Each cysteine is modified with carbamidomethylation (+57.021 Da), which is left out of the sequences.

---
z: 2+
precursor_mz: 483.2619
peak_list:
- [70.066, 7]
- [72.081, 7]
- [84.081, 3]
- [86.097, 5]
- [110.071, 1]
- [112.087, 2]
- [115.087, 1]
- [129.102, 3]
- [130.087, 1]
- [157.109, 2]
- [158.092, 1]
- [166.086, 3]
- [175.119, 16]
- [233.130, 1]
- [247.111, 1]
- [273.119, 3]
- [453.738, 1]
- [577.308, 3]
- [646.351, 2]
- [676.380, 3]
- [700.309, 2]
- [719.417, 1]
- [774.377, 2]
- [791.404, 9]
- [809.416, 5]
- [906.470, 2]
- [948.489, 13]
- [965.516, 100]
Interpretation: RYGSIVDR
Match probability: 99%
PTMs: none; Chemical formula: C41H68N14O13; Calculated monoisotopic mass: 964.5090 Da; Mass error: +0.2 ppm; Explained intensity: 80%; Cleavages seen: 5 of 7; Source protein: ABC-type dipeptide/oligopeptide/nickel transport system, permease component (NCAV_1567, A0A2K5ASW4); Residues: 154-161; Protein's organism: Candidatus Nitrosocaldus; Precursor neutral mass: 964.509 Da; Order not shown by the fragments: G3-I5
Peak labels:
- imm(V), 72.081
- imm(L/I), 86.097
- imm(R-NH3), 112.087
- y1-H2O, 157.109
- y1-NH3, 158.092
- y1, 175.119
- y2-NH3, 273.119
- b5, 577.308
- y6, 646.351
- b6, 676.380
- b7-NH3, 774.377
- b7, 791.404
- y7, 809.416
- prec, 965.516

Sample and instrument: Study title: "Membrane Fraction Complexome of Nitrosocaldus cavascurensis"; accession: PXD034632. Species: Candidatus Nitrosocaldus cavascurensis. The sample: material: cell membrane fraction; medium: freshwater medium with 1 mM ammonium chloride and 1 mM pyruvate; setting: bioreactor batch culture at 68 °C, pH 7.0; extract: n-dodecyl-beta-D-maltoside solubilized membrane proteins, blue-native PAGE gel bands. The peptides result from digestion with trypsin. Acquisition was done on Q Exactive HF. Peaks come from MaxQuant's processed lists, in which most multiply charged fragments are given as 1+.